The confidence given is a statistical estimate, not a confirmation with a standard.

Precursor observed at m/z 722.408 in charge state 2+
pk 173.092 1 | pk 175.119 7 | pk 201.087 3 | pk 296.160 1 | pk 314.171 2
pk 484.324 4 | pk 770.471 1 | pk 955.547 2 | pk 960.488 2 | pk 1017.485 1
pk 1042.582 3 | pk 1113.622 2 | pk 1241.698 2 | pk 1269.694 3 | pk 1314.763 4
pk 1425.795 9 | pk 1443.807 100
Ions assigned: prec at 1443.81, y1 at 175.12, y12 at 1314.76, y4 at 484.32, b12 at 1269.69, b2 at 201.09, y9-NH3 at 1042.58, y10-NH3 at 1113.62, b3 at 314.17, y8-NH3 at 955.55, a12 at 1241.70, b9 at 960.49, b3-H2O at 296.16, y6-NH3 at 770.47, a2 at 173.09
Assignment: EALASGQFRPLVR
Confidence: 0.90
Close rivals: nothing close
Formula: C64H106N20O18
Matched intensity: 93%
Cleavages seen: 5 of 12
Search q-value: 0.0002
Precursor neutral mass: 1442.801 Da
Order taken from the database: A4-R9, P10-V12

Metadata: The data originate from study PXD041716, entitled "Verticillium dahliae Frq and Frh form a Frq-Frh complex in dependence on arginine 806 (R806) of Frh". The sample comes from Verticillium dahliae JR2. Conditions of this sample: strain: JR2; material: mycelium; medium: simulated xylem medium; time: 2 days; extract: GFP pull-down eluate. The peptides result from digestion with trypsin. Mass spectrometer: Q Exactive HF. Fragments with a clear isotope pattern were recalculated as singly charged ions.